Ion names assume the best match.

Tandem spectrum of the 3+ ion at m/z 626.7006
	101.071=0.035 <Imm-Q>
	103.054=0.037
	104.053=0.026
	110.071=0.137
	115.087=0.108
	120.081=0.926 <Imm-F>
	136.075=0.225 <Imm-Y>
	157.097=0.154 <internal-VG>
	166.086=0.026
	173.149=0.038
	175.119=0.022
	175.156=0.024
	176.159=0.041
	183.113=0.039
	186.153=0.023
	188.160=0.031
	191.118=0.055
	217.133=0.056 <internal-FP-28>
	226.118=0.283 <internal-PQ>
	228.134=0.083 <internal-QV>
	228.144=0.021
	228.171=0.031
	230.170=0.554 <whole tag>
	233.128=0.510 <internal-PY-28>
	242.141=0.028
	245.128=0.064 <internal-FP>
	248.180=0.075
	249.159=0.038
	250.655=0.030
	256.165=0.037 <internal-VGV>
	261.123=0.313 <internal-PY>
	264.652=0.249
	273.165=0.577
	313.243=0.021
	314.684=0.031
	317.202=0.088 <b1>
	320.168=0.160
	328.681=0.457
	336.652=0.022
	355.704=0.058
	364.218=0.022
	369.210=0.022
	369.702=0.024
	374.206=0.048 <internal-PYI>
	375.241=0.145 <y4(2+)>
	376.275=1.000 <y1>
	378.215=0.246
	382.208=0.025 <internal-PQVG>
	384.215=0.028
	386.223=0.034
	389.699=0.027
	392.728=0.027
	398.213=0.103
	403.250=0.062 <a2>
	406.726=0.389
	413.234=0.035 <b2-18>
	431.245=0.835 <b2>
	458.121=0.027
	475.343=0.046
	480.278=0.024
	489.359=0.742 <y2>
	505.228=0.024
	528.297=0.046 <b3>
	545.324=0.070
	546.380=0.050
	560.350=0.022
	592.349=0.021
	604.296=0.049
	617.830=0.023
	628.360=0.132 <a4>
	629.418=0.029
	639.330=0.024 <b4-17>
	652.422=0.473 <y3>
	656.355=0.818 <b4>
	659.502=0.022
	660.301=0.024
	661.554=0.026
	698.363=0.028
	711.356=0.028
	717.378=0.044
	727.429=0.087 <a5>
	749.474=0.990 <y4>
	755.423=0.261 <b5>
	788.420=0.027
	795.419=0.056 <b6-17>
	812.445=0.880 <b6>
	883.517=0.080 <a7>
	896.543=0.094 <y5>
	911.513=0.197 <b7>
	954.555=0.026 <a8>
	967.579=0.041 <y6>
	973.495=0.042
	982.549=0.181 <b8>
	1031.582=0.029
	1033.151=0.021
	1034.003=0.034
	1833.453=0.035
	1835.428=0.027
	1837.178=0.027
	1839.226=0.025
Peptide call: [+229.1629]-SNPQVGVAFPYIK[+229.1629]
ID confidence: high, 99%
Error: -0.9 ppm; Bonds covered: 12 of 12; Precursor neutral mass: 1877.080 Da; Residues the ladder does not order: none

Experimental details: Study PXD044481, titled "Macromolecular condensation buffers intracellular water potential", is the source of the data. The sample was sourced from Mus musculus. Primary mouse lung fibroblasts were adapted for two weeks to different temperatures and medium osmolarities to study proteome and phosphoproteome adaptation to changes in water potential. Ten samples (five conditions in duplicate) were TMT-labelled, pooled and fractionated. Recorded for this sample: material: primary lung fibroblasts; tmt channels: control, hypoosmotic, hyperosmotic, low temperature, high temperature (duplicates) mixed in one run. Protein digestion was performed with trypsin. Instrument = Q Exactive; fragmentation = HCD.